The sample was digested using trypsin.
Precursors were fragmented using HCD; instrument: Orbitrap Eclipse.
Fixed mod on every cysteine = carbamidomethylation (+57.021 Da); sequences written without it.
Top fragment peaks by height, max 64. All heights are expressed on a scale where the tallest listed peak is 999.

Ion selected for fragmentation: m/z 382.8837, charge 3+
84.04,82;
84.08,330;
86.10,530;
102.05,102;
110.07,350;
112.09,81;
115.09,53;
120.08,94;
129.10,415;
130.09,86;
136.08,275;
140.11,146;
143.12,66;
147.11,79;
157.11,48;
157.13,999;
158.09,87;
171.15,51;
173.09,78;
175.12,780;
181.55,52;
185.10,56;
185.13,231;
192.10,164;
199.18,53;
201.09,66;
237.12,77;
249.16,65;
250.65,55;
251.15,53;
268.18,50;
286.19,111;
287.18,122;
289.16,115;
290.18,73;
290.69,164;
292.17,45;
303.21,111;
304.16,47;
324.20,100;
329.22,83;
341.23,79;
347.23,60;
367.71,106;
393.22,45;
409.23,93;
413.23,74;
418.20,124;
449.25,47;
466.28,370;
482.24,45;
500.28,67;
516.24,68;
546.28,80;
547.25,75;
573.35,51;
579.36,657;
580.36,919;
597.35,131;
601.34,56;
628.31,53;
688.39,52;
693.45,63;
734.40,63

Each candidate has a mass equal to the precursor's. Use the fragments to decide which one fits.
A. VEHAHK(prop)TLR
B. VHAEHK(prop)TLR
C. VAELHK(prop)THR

Choice C (VAELHK(prop)THR). Matched b and y ions by option: 1 for A, 1 for B and 4 for C.

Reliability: 0.90
Matched peaks: y1 175.12 | y3 413.23 | y4 597.35 | y5 734.40 | y1-H2O 157.11 | y1-NH3 158.09 | b7-H2O^2+ 409.23 | a2 143.12 | Imm-E-H2O 84.04 | Imm-L/I 86.10 | Imm-E 102.05 | Imm-H 110.07 | Imm-R-NH3 112.09